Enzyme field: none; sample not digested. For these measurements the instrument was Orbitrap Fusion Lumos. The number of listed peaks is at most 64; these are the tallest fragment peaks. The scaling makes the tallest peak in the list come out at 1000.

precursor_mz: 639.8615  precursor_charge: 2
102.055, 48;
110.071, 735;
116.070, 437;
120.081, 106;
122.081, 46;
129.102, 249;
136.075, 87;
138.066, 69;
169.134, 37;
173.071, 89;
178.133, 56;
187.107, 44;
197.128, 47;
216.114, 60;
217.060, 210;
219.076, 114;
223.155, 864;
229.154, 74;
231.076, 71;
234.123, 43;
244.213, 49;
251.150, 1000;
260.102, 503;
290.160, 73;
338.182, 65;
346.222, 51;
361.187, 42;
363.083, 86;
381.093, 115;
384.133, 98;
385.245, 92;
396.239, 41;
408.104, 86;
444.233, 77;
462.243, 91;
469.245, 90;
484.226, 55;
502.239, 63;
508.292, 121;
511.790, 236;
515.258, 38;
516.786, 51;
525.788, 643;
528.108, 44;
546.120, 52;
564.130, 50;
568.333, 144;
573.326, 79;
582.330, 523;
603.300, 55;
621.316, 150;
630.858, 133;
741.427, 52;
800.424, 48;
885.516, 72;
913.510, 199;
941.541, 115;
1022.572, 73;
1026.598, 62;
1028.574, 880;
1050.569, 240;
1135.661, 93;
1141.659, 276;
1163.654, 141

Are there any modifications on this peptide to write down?
Nope.

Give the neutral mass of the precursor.
1277.708 Da, i.e. (m/z − 1.00728) × 2.

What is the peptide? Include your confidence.
#1 HLSSLARDGLIP, secure, 99%

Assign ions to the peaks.
251.150 -> b2, 1028.574 -> y10, 223.155 -> a2, 110.071 -> imm. H, 525.788 -> b10^2, 582.330 -> b11^2, 116.070 -> y1, 1141.659 -> y11, 1050.569 -> b10, 1163.654 -> b11, 630.858 -> precursor-H2O^2, 941.541 -> y9, 1135.661 -> a11, 469.245 -> b9^2, 573.326 -> b11-H2O^2, 229.154 -> y2, 1022.572 -> a10, 338.182 -> b3, 741.427 -> y7, 516.786 -> b10-H2O^2